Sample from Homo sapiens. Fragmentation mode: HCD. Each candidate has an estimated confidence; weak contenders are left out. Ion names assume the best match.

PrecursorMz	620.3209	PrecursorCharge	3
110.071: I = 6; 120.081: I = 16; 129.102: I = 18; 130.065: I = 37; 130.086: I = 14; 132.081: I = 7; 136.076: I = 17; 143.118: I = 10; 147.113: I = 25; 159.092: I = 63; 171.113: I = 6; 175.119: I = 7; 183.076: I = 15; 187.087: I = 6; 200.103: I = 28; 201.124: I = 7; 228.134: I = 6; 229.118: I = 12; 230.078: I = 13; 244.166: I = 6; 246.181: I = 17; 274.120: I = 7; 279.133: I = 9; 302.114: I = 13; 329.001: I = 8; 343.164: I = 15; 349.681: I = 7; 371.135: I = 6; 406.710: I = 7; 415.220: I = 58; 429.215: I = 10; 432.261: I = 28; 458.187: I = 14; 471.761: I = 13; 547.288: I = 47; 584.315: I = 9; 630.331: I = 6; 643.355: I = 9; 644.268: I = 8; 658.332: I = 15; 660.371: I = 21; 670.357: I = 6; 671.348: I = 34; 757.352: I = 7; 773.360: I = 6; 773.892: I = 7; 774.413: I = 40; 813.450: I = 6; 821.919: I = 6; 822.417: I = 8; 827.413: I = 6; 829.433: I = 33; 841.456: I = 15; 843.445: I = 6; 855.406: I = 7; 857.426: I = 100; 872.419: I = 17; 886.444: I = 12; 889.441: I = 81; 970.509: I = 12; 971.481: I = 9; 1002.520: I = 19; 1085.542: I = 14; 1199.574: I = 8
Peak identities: y1 +K 147.11, y2 +V 246.18, y3 +W 432.26, y4 +D 547.29, y5 +I 660.37, y6 +N 774.41, y7 +D 889.44, y8 +L 1002.52, y12^2 773.89, b2 +AQ 200.10, b5 +IRD 584.32, b6 +S 671.35, b7 +W 857.43, b7^2 429.22, b8 +L 970.51, b9 +D 1085.54, b10 +N 1199.57, y1-H2O 129.10, y1-NH3 130.09, y7-NH3 872.42, y13-NH3^2 821.92, b2-NH3 183.08, a6 643.36, a7 829.43, int LD-CO 201.12, int NI 228.13, int LD 229.12, int DN 230.08, int SW 274.12, int DW 302.11, int LDN 343.16, int DNID 458.19, imm. W 159.09, y13-NH3^2+i 822.42
Putative peptide: AQIRDSWLDNIDWVK 99%
Theoretical neutral mass: 1857.9373 Da
Matched intensity: 70%
Bonds covered: 12 of 14
Protein's organism: Homo sapiens
Precursor neutral mass: 1857.941 Da